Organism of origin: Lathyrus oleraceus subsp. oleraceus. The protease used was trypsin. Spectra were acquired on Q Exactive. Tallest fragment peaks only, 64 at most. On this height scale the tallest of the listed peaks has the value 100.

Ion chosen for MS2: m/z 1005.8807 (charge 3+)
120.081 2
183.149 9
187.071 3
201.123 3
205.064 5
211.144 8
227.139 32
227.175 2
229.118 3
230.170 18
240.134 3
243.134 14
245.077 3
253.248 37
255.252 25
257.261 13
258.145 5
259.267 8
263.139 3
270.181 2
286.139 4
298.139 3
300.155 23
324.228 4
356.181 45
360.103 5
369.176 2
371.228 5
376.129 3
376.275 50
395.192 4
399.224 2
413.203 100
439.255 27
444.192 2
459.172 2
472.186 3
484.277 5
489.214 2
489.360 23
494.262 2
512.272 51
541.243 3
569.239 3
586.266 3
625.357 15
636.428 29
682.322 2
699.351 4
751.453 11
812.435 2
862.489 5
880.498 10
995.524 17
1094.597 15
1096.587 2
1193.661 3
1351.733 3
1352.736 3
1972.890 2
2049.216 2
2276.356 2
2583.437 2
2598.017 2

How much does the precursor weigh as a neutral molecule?
3014.620 Da, from (m/z − 1.00728) × 3.

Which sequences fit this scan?
(ac)-ALEGVLLGM(ox)GNPLLDISAVVDEDFLK(tmt) [99%]

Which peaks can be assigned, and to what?
imm F: 120.081
internal PL-CO: 183.149
internal EG: 187.071
internal IS: 201.123
internal GM(ox): 205.064
internal PL: 211.144
b2: 227.139
internal LL: 227.175
internal LD: 229.118
whole tag: 230.170
internal SAV-H2O: 240.134
internal LE: 243.134
internal DE: 245.077
internal SAV: 258.145
internal GVL: 270.181
internal EGV: 286.139
internal LEG: 300.155
internal PLL: 324.228
b3: 356.181
internal DED: 360.103
internal ISAV: 371.228
internal GM(ox)GN: 376.129
y1: 376.275
b4-H2O: 395.192
internal LEGV: 399.224
b4: 413.203
internal PLLD: 439.255
internal VDED: 459.172
a5: 484.277
y2: 489.360
b5-H2O: 494.262
b5: 512.272
b6: 625.357
y3: 636.428
y4: 751.453
y5-H2O: 862.489
y5: 880.498
y6: 995.524
y7: 1094.597
y8: 1193.661
y10: 1351.733
y10 isotope: 1352.736